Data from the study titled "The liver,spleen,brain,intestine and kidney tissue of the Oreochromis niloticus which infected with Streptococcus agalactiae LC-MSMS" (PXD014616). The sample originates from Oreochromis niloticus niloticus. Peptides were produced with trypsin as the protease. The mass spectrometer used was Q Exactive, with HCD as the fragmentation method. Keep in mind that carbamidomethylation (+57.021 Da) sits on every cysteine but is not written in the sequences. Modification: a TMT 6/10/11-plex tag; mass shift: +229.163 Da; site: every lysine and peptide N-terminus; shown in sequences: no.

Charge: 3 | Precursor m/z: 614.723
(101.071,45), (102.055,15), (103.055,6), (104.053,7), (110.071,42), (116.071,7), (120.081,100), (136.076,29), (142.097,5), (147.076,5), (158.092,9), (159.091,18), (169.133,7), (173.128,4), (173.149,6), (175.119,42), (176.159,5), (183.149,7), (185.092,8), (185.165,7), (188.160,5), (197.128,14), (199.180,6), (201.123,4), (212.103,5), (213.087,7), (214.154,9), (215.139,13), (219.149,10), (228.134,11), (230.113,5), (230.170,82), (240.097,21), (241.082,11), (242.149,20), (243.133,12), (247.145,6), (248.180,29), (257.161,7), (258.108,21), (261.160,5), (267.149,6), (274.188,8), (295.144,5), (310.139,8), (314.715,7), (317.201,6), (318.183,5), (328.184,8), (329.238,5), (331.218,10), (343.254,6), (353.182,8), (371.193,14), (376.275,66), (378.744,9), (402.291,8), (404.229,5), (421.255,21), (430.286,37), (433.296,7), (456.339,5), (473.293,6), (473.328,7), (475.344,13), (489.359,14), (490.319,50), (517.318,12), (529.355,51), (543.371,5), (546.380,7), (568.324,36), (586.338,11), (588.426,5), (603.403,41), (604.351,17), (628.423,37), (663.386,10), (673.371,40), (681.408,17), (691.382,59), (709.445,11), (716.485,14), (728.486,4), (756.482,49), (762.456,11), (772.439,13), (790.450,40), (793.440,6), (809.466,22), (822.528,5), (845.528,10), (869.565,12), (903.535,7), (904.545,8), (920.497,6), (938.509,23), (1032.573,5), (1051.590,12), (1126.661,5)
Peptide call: SIVVQLQEILNK, secure
Molecular formula: C78[13C]8H150N18[15N]2O23 | Calculated monoisotopic mass: 1841.1392 Da | Share of listed intensity explained: 34% | Residues whose order the peaks leave open: none
Peak assignments:
m/z 376.28: y(1)
m/z 490.32: y(2)
m/z 603.40: y(3)
m/z 716.49: y(4)
m/z 845.53: y(5)
m/z 317.20: b(1)
m/z 430.29: b(2)
m/z 529.36: b(3)
m/z 628.42: b(4)
m/z 756.48: b(5)
m/z 869.57: b(6)
m/z 1126.66: b(8)
m/z 473.29: y(2)-NH3
m/z 402.29: a(2)
m/z 728.49: a(5)
m/z 353.18: int LQE-H2O
m/z 371.19: int LQE
m/z 101.07: imm(Q)
m/z 102.06: imm(E)
m/z 230.17: whole tag